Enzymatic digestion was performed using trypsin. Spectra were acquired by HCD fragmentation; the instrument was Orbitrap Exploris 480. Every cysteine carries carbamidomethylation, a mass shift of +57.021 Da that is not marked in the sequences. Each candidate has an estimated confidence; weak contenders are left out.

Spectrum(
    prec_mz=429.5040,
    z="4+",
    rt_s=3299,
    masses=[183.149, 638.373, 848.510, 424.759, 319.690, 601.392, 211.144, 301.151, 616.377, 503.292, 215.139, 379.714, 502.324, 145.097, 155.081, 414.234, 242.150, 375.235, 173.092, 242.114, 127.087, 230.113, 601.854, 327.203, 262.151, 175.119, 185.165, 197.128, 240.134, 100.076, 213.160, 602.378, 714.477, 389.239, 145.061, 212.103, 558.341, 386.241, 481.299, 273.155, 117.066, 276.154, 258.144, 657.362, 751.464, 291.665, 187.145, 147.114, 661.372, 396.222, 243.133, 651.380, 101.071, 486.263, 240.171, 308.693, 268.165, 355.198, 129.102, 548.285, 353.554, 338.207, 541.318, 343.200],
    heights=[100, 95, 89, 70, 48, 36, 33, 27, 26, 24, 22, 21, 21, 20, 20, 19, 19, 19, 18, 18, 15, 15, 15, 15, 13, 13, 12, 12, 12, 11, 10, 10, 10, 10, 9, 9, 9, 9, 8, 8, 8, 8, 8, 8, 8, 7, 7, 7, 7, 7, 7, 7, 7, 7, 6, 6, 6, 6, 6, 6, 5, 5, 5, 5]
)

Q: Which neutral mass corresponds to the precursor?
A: 1713.987 Da, which is the difference m/z − 1.00728 multiplied by 4.

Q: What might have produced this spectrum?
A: ATGAIVSGPIPLPTHKR
Conf.: almost certain
Other possibilities: nothing close

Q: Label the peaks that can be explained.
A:
  175.119 y_1
  541.318 y_4
  638.373 y_5
  319.690 y_5(2+)
  751.464 y_6
  848.510 y_7
  424.759 y_7(2+)
  481.299 y_8(2+)
  353.554 y_9(3+)
  558.341 y_10(2+)
  601.854 y_11(2+)
  173.092 b_2
  230.113 b_3
  301.151 b_4
  414.234 b_5
  657.362 b_8
  155.081 b_2-18
  212.103 b_3-18
  396.222 b_5-18
  145.097 a_2
  273.155 a_4
  386.241 a_5
  183.149 internal-PI-28
  185.165 internal-IV-28
  211.144 internal-PI
  213.160 internal-IV
  242.114 internal-SGP
  242.150 internal-GAI
  268.165 internal-GPI
  343.200 internal-TGAI
  355.198 internal-SGPI
Probably co-isolated: GSIVIIEK (2+), giving b_2 145.061, y_1 147.114, b_3 258.144, y_2 276.154, y_3 389.239, y_4 502.324, y_5 601.392, y_6 714.477